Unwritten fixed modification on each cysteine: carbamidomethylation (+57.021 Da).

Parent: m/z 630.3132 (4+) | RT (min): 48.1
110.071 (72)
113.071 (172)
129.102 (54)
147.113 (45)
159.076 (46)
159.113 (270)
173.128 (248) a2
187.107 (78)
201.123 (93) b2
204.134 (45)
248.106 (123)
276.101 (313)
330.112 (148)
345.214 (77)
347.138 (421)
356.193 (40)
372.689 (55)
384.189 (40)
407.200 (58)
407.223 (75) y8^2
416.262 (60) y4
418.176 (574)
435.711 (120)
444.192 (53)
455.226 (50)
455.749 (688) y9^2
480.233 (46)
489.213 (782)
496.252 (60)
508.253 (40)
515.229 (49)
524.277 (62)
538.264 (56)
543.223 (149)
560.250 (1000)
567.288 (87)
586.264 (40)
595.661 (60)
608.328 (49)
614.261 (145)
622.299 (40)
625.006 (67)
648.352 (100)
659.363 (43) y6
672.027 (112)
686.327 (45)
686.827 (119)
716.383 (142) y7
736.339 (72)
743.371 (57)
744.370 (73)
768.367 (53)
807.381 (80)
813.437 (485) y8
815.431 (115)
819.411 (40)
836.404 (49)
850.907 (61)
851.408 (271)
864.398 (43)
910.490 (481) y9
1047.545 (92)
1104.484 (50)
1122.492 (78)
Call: LSGAGTPPAGGGAGGGGAGGGGSPPGGWAVAR, probability 0.60 / another sequence or form, probability 0.40
Precursor neutral mass: 2517.224 Da

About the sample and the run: The sample was sourced from Homo sapiens. Recorded for this sample: material: immunoprecipitated FOXK2 protein; extract: FOXK2 immunoprecipitation, S-Trap digest. The digestion used trypsin. Which instrument and fragmentation? Orbitrap Fusion Lumos and HCD.